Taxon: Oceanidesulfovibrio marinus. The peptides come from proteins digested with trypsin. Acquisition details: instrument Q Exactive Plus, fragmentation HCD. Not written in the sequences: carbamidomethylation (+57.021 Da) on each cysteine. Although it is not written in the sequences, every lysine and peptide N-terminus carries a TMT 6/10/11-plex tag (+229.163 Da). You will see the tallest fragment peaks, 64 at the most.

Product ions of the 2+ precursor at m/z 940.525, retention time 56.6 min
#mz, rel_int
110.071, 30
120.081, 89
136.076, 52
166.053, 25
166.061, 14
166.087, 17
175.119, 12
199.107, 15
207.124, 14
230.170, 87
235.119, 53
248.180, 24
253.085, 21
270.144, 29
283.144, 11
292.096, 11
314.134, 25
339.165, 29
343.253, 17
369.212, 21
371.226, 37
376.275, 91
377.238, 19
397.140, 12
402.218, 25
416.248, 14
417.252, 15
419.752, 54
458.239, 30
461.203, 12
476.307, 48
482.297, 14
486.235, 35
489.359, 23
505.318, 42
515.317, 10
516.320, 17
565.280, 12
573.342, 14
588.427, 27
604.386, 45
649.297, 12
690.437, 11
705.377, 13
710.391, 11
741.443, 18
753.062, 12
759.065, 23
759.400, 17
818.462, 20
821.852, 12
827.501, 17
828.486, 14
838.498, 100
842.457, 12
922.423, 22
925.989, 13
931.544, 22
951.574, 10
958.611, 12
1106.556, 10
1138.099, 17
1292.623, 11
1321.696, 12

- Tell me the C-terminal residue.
  That is lysine (K).

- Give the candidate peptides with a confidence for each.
  * GDYIEDIAADVLK, probability 0.99

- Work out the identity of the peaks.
  136.076 → imm(Y)
230.170 → whole tag
376.275 → y1
402.218 → b2
489.359 → y2
565.280 → b3
588.427 → y3
958.611 → y7
1106.556 → b8
1292.623 → b10

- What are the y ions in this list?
  y1, y2, y3 and y7.

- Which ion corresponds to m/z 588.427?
  That peak, m/z 588.427, is y3: the last 3 residues (VLK), charge 1+.

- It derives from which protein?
  Arginine--tRNA ligase (argS, A0ABX6NAA8), residues 196 to 208.

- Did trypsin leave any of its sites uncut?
  No missed sites.